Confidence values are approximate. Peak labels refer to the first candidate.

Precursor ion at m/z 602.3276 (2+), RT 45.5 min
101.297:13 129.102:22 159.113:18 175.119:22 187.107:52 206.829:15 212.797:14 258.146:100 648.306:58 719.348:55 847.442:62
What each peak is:
  175.12 y1 +R
  648.31 y6
  719.35 y7 +A
  847.44 y8 +K
  187.11 b2 +SV
  258.15 b3 +A
  159.11 a2
Top candidate: SVAVKAPGFGDR [secure]
PTMs: none
Elemental formula: C53H86N16O16
Error: -0.1 ppm
Share of listed intensity explained: 85%
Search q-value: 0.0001
Stretches of unproven order: S1-V2, P7-D11

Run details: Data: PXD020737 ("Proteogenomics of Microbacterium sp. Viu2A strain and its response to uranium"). Sample: Microbacterium sp. Sample conditions: strain: Viu2A. enzyme=trypsin. Spectra were acquired on Q Exactive HF.